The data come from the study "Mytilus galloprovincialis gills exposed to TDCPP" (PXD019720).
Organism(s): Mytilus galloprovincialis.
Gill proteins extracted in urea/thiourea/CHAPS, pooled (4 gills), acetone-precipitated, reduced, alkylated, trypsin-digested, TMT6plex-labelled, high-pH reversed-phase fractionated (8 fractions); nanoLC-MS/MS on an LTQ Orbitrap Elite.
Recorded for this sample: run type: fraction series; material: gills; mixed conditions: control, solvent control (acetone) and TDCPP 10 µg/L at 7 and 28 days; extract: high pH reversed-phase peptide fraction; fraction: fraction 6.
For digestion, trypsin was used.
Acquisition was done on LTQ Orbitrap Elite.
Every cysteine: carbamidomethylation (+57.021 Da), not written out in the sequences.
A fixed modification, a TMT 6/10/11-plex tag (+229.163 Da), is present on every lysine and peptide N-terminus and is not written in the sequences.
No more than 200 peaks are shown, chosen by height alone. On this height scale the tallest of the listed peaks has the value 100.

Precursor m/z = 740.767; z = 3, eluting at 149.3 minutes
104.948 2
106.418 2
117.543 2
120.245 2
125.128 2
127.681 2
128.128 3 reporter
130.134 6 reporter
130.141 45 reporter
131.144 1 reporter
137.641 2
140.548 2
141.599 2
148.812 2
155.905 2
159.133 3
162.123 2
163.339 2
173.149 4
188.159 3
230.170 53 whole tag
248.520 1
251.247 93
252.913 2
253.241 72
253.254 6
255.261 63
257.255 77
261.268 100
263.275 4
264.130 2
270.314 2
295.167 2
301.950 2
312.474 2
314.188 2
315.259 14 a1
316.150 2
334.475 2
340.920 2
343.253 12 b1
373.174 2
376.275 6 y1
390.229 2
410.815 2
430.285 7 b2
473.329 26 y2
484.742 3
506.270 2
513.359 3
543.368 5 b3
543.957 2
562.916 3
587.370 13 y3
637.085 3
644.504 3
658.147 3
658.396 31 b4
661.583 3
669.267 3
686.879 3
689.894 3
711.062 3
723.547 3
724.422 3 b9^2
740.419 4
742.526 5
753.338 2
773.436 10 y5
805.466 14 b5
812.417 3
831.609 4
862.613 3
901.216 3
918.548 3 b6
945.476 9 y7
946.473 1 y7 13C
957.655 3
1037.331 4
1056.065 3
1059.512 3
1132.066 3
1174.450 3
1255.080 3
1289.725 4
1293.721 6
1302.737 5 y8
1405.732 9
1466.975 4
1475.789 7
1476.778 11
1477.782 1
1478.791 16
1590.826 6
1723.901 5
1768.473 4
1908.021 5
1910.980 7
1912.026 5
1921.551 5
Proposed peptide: ISLDFIKGDADNPK
Estimated probability: 99%
Could also be: none found
Mods: only the fixed ones
Theoretical neutral mass: 2219.2770 Da
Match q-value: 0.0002
From protein: DNA endonuclease RBBP8 (MGAL_10B029839, A0A8B6EYW9)
Protein's organism: Mytilus galloprovincialis